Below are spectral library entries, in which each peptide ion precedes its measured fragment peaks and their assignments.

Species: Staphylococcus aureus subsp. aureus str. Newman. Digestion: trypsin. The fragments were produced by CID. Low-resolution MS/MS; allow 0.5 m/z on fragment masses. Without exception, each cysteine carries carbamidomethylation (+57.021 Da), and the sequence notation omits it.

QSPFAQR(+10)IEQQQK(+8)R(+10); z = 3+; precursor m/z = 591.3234
pico 198.0 intens. 2.7
pico 344.3 intens. 2.2
pico 353.2 intens. 2.8
pico 412.2 intens. 2.2
pico 436.3 intens. 2.0
pico 443.2 intens. 4.0 "b4-NH3"
pico 476.3 intens. 2.7
pico 483.5 intens. 2.8
pico 492.8 intens. 2.9
pico 504.4 intens. 3.5
pico 513.5 intens. 2.7
pico 514.2 intens. 7.7
pico 517.6 intens. 1.8
pico 519.7 intens. 50.9 "y12+++"
pico 523.5 intens. 1.9
pico 525.6 intens. 2.6
pico 533.4 intens. 2.3
pico 538.8 intens. 2.8
pico 543.2 intens. 1.9
pico 545.2 intens. 2.4
pico 546.4 intens. 1.9
pico 547.4 intens. 8.5
pico 548.7 intens. 4.4
pico 554.3 intens. 2.7
pico 555.5 intens. 3.2
pico 556.4 intens. 5.2
pico 557.5 intens. 7.5 "y8++"
pico 561.3 intens. 11.8
pico 563.3 intens. 23.8
pico 564.4 intens. 3.2
pico 568.1 intens. 2.1
pico 569.2 intens. 2.3
pico 570.3 intens. 2.9
pico 571.3 intens. 2.0
pico 573.2 intens. 80.4
pico 574.3 intens. 5.7
pico 575.8 intens. 2.0
pico 576.7 intens. 1.8
pico 579.6 intens. 44.9
pico 580.5 intens. 2.8
pico 582.0 intens. 46.0
pico 583.0 intens. 2.0
pico 612.6 intens. 1.8
pico 619.1 intens. 3.4
pico 621.4 intens. 10.1 "y9++"
pico 622.0 intens. 4.0
pico 656.8 intens. 12.1 "y10++"
pico 657.5 intens. 3.0
pico 663.5 intens. 3.3
pico 681.4 intens. 2.8
pico 702.7 intens. 3.2
pico 703.8 intens. 2.8
pico 705.4 intens. 3.5 "y5"
pico 721.4 intens. 1.8
pico 730.7 intens. 6.3
pico 736.0 intens. 2.0
pico 778.4 intens. 17.2
pico 779.1 intens. 100.0 "y12++"
pico 785.6 intens. 15.5 "b13-H2O++"
pico 800.4 intens. 3.3
pico 808.7 intens. 1.9
pico 822.5 intens. 2.1 "y13++"
pico 827.3 intens. 1.9
pico 1050.6 intens. 3.5
Estimated confidence: 0.99

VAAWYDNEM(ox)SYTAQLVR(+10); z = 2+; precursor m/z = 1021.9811
pico 397.4 intens. 19.6 "y3"
pico 525.5 intens. 70.4 "y4"
pico 571.4 intens. 32.7
pico 596.4 intens. 79.2 "y5"
pico 597.4 intens. 15.4 "y5 M+1"
pico 624.5 intens. 14.5
pico 642.4 intens. 81.6
pico 666.4 intens. 17.3
pico 697.5 intens. 100.0 "y6"
pico 698.4 intens. 40.4 "y6 M+1"
pico 734.4 intens. 15.3
pico 737.5 intens. 16.7
pico 755.5 intens. 46.0
pico 808.7 intens. 32.1 "y13++"
pico 850.4 intens. 23.3
pico 860.6 intens. 37.2 "y7"
pico 868.4 intens. 22.3
pico 892.9 intens. 17.0
pico 901.8 intens. 70.5 "y14++"
pico 907.7 intens. 31.4
pico 925.9 intens. 17.6
pico 928.3 intens. 23.4 "y15-H2O++"
pico 932.5 intens. 27.3 "b8-NH3"
pico 937.3 intens. 34.3 "y15++"
pico 947.7 intens. 68.1 "y8"
pico 948.7 intens. 25.9 "y8 M+1"
pico 950.6 intens. 17.2
pico 972.6 intens. 19.5 "y16++"
pico 976.3 intens. 17.7
pico 978.4 intens. 24.1
pico 981.4 intens. 28.9
pico 987.4 intens. 22.7
pico 990.4 intens. 45.1
pico 991.5 intens. 27.5
pico 995.9 intens. 46.9
pico 998.8 intens. 25.0
pico 1000.0 intens. 23.1
pico 1004.7 intens. 88.7
pico 1005.7 intens. 32.3
pico 1013.4 intens. 15.1
pico 1030.7 intens. 15.3
pico 1079.5 intens. 14.2 "b9-NH3"
pico 1094.7 intens. 73.1 "y9"
pico 1095.7 intens. 45.5 "y9 M+1"
pico 1097.7 intens. 15.8
pico 1140.4 intens. 15.6
pico 1159.6 intens. 16.3
pico 1223.7 intens. 33.2 "y10"
pico 1224.8 intens. 14.5 "y10 M+1"
pico 1329.6 intens. 20.2 "b11-NH3"
pico 1337.8 intens. 40.5 "y11"
pico 1338.9 intens. 19.2 "y11 M+1"
pico 1346.6 intens. 17.1 "b11"
pico 1384.0 intens. 15.1
pico 1452.9 intens. 85.2 "y12"
pico 1453.9 intens. 44.4 "y12 M+1"
pico 1598.1 intens. 15.4
pico 1615.7 intens. 52.1 "y13"
pico 1616.8 intens. 49.6 "y13 M+1"
pico 1646.8 intens. 15.5 "b14"
pico 1647.7 intens. 27.1
pico 1793.0 intens. 43.7
pico 1858.9 intens. 20.4 "b16"
pico 1859.9 intens. 31.4
Estimated confidence: 0.99